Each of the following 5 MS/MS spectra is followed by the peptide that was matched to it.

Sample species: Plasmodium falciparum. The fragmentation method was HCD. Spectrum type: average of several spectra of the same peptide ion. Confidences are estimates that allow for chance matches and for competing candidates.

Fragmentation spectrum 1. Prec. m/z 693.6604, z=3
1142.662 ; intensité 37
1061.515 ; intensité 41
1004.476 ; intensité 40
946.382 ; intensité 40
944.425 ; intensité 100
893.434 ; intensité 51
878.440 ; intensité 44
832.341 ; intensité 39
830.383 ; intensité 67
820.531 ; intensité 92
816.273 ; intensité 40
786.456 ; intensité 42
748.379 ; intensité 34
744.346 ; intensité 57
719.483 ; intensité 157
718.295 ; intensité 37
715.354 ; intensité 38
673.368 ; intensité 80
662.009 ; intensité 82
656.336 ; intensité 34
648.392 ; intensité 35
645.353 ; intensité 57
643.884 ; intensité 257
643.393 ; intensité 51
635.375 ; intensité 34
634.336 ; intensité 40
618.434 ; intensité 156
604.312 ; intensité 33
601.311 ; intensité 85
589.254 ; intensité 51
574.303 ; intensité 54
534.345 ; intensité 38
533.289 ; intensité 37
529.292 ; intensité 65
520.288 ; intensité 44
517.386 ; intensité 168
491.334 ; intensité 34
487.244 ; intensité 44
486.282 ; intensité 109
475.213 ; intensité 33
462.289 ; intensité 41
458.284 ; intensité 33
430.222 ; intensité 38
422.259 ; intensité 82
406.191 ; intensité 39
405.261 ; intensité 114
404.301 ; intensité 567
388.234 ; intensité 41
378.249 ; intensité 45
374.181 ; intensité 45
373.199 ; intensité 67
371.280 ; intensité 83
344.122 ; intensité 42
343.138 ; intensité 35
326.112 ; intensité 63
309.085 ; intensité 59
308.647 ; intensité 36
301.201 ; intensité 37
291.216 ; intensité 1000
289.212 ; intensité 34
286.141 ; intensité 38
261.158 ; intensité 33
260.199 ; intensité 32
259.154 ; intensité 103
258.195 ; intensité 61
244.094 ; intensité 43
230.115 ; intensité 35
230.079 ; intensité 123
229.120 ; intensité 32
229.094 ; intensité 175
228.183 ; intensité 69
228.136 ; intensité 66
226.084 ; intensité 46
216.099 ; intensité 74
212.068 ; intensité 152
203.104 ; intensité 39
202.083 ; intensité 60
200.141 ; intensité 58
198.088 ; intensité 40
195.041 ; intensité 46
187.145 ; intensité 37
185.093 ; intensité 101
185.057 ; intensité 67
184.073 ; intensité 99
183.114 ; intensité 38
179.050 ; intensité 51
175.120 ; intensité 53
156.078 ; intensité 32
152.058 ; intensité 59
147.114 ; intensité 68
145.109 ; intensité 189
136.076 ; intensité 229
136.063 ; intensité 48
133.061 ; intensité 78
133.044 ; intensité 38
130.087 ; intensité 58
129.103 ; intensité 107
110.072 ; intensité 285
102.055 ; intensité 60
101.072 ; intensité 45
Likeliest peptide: (itraq4)-M(ox)NS(ph)NENNNTTTTIIK(itraq4)
Probability correct: 0.99
Fragment assignments:
102.06: imm(E)
145.11: whole tag
291.22: y1
343.14: internal NNN
404.30: y2
406.19: b2
475.21: b3-H3PO4
517.39: y3
589.25: b4-H3PO4
618.43: y4
718.30: b5-H3PO4
719.48: y5
816.27: b5
820.53: y6
832.34: b6-H3PO4
946.38: b7-H3PO4

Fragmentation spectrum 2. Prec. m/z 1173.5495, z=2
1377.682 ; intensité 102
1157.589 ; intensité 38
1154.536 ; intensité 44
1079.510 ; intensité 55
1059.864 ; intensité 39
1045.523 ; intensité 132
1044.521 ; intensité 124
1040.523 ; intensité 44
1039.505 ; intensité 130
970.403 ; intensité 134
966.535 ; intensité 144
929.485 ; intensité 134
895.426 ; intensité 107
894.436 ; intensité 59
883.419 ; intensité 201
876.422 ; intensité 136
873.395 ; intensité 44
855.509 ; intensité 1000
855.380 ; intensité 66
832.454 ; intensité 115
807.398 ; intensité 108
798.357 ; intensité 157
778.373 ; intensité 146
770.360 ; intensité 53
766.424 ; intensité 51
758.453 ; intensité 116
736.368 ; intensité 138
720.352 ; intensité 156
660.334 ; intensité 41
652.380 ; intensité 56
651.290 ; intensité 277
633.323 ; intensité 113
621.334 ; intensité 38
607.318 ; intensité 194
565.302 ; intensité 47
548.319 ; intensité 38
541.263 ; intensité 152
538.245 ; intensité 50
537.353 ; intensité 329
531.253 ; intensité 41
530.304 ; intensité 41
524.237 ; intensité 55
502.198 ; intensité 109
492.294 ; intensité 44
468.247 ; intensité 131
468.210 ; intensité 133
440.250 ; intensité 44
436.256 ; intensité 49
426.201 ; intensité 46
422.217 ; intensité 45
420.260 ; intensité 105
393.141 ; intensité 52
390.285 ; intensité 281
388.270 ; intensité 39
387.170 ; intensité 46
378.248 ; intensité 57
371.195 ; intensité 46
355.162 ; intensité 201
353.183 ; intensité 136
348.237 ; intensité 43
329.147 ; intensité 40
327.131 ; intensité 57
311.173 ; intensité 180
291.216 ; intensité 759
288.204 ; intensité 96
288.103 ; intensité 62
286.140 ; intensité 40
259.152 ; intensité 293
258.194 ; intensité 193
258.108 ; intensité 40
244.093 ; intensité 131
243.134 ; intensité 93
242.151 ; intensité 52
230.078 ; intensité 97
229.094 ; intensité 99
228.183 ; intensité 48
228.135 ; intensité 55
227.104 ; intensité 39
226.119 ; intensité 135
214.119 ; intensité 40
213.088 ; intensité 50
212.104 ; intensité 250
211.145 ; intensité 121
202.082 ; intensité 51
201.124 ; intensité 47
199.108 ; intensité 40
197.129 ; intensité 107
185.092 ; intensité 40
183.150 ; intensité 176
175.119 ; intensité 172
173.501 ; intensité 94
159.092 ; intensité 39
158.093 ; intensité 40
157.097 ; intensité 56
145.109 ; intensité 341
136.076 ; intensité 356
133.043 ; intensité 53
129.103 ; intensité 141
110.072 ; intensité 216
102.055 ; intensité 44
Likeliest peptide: (itraq4)-NYDNFGNGYLDYNDFVK(itraq4)
Probability correct: 0.99
Fragment assignments:
136.08: imm(Y)
145.11: whole tag
229.09: internal GNG
259.15: b1
291.22: y1
390.29: y2
393.14: internal YDN
422.22: b2
537.35: y3
651.29: b4
652.38: y4
766.42: y5
770.36: a5
798.36: b5
855.38: b6
929.49: y6
1044.52: y7
1045.52: y7 M+1
1157.59: y8
1377.68: y10

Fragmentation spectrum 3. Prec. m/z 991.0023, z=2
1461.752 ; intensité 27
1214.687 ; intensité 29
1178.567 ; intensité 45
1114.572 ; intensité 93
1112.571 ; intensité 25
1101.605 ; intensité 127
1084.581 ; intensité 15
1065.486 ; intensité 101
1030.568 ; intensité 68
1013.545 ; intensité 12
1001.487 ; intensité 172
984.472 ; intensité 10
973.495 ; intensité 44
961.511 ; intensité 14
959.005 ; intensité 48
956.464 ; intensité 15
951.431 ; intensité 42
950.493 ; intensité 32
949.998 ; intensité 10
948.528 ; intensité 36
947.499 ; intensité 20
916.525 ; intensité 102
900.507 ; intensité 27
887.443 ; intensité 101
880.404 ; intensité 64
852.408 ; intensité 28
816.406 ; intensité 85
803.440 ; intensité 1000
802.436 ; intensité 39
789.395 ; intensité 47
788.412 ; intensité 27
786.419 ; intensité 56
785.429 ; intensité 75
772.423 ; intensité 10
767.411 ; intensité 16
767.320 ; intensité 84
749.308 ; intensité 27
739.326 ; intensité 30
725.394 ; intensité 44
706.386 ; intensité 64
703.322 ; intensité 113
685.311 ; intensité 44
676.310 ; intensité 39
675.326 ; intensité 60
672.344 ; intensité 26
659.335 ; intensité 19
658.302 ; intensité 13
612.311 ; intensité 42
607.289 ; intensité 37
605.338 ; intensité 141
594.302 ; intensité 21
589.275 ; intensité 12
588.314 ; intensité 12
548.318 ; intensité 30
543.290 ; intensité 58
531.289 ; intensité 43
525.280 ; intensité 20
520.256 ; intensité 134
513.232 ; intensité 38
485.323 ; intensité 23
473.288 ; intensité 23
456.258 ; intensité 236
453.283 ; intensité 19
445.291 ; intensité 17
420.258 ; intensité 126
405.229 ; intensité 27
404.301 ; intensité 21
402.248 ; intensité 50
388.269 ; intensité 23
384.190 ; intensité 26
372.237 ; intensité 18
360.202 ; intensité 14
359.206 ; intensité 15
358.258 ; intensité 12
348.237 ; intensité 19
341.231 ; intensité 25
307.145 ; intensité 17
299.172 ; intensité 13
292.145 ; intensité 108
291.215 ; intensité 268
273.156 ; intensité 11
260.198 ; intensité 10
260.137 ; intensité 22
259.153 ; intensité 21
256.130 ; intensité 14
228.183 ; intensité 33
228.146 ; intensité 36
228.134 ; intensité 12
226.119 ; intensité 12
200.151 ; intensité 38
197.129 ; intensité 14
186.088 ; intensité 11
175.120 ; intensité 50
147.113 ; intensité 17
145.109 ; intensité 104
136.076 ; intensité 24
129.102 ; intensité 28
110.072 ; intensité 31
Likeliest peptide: (itraq4)-M(ox)LDSC(cam)IANIPTGQEK(itraq4)
Probability correct: 0.99
Fragment assignments:
145.11: whole tag
186.09: internal AN
228.13: internal NI
256.13: internal PTG
291.22: y1
292.15: b1
299.17: internal IAN
341.23: b2-CH4SO
384.19: internal PTGQ
402.25: y2-H2O
405.23: b2
420.26: y2
456.26: b3-CH4SO
513.23: internal PTGQE
520.26: b3
531.29: y3-NH3
543.29: b4-CH4SO
548.32: y3
588.31: y4-NH3
589.28: b4-H2O
605.34: y4
607.29: b4
703.32: b5-CH4SO
706.39: y5
739.33: a5
749.31: b5-H2O
767.32: b5
785.43: y6-H2O
786.42: y6-NH3
803.44: y6
816.41: b6-CH4SO
852.41: a6
880.40: b6
887.44: b7-CH4SO
916.53: y7
959.01: precursor-CH4SO(2+)
1001.49: b8-CH4SO
1013.55: y8-NH3
1030.57: y8
1065.49: b8
1084.58: y9-NH3
1101.61: y9
1114.57: b9-CH4SO
1178.57: b9
1214.69: y10
1461.75: y12

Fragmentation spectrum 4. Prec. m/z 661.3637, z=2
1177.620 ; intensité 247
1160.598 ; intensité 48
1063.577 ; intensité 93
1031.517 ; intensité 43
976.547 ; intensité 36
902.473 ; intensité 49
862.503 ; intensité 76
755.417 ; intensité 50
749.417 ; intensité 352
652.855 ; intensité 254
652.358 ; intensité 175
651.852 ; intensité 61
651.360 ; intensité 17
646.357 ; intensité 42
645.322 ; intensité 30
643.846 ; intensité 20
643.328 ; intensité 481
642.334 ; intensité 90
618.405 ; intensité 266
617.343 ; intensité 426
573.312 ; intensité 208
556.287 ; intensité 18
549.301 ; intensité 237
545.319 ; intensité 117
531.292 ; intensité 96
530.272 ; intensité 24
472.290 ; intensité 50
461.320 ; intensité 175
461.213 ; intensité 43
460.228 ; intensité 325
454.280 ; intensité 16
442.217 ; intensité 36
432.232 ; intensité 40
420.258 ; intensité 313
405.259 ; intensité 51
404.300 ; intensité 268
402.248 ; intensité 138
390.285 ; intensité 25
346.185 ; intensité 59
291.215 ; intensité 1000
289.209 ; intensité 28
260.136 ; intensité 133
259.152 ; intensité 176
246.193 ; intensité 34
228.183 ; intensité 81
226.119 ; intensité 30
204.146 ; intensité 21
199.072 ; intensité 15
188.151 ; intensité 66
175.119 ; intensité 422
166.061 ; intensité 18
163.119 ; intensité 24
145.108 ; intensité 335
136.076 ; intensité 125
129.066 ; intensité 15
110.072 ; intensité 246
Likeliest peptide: (itraq4)-NSNISIEEK(itraq4)
Probability correct: 0.99
Fragment assignments:
145.11: whole tag
259.15: b1
291.22: y1
346.19: b2
402.25: y2-H2O
420.26: y2
432.23: a3
442.22: b3-H2O
460.23: b3
531.29: y3-H2O
545.32: a4
549.30: y3
556.29: b4-NH3
573.31: b4
642.33: b5-H2O
652.36: precursor-H2O(2+)
652.86: precursor-NH3(2+)
749.42: y5
755.42: b6-H2O
862.50: y6
902.47: b7
976.55: y7
1031.52: b8
1063.58: y8

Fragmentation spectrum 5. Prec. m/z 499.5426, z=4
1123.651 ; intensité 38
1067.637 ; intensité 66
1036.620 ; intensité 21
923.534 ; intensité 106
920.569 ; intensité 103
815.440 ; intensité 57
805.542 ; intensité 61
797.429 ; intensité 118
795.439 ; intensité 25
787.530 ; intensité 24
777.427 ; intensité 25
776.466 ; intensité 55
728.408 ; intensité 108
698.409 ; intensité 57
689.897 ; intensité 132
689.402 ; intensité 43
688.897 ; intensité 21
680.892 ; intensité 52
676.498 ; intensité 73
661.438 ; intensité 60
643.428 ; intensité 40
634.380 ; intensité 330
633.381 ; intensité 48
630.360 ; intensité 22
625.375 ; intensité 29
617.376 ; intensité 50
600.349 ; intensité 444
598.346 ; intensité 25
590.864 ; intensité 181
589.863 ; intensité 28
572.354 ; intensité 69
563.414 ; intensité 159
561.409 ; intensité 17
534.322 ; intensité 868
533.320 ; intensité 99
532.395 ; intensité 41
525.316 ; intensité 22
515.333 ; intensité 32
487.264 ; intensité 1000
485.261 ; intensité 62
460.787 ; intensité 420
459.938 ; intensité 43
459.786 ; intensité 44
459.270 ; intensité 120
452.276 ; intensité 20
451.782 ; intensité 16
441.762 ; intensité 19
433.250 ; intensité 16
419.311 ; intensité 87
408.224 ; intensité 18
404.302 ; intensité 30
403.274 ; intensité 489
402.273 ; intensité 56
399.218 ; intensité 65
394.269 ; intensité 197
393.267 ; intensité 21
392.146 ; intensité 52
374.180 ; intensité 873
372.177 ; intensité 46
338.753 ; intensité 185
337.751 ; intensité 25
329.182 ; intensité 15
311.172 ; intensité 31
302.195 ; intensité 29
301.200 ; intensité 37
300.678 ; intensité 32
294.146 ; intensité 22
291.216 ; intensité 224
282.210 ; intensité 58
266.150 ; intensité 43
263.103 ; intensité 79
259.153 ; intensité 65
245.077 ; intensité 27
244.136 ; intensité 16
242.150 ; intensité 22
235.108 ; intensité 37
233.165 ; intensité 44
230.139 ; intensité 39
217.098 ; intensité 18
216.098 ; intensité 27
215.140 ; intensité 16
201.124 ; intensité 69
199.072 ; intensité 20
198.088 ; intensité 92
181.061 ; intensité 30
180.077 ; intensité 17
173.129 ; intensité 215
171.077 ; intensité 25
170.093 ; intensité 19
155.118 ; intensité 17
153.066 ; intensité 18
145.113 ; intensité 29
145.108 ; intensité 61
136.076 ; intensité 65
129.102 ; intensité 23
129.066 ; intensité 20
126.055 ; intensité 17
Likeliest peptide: (itraq4)-NDLLQSLFDEIK(itraq4)K(itraq4)
Probability correct: 0.99
Fragment assignments:
145.11: whole tag
173.13: internal SL-CO
198.09: internal QS-H2O
201.12: internal SL
216.10: internal QS
235.11: internal FD-CO
242.15: internal LQ
245.08: internal DE
259.15: b1
263.10: internal FD
282.21: y2(2+)
291.22: y1
311.17: internal LQS-H2O
329.18: internal LQS
338.75: y3(2+)
374.18: b2
392.15: internal FDE
394.27: y4-H2O(2+)
403.27: y4(2+)
451.78: y5-H2O(2+)
452.28: y5-NH3(2+)
459.27: a3
460.79: y5(2+)
487.26: b3
515.33: internal EIK(itraq4)
525.32: y6-H2O(2+)
534.32: y6(2+)
563.41: y2
572.35: a4
590.86: y7(2+)
600.35: b4
625.38: y8-H2O(2+)
630.36: internal DEIK(itraq4)
634.38: y8(2+)
676.50: y3
689.40: y9-H2O(2+)
689.90: y9-NH3(2+)
698.41: y9(2+)
728.41: b5
787.53: y4-H2O
797.43: b6-H2O
805.54: y4
815.44: b6
920.57: y5
1067.64: y6